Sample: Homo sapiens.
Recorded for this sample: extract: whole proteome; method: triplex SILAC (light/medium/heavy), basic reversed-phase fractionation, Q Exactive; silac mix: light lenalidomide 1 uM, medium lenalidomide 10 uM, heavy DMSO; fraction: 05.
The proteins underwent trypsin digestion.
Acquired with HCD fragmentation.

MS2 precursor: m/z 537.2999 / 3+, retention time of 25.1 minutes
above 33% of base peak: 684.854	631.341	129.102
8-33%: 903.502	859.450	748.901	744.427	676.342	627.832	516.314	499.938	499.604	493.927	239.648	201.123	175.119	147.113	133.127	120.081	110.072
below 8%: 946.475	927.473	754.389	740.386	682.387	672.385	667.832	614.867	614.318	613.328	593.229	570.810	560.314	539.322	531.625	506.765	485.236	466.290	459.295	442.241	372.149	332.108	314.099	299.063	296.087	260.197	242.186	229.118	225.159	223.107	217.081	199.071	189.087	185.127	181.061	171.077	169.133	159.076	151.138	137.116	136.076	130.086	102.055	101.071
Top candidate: LKNNKEYLEFRR [99%]
Formula: C72H116N22O20 | Precursor error: +2.6 ppm | Share of listed intensity explained: 39% | Source protein: Protein NipSnap homolog 1 (NIPSNAP1, Q9BPW8) | Residues: 142-153 | Species: Homo sapiens
Ion assignments:
175.119: y1
239.648: y3^2
442.241: y6^2
506.765: y7^2
570.810: y8^2
627.832: y9^2
684.854: y10^2
748.901: y11^2
499.604: y11^3
242.186: b2
676.342: y10-NH3^2
740.386: y11-NH3^2
225.159: b2-NH3
531.625: p-NH3^3
102.055: Imm-E
120.081: Imm-F
136.076: Imm-Y
499.938: y11^3 iso1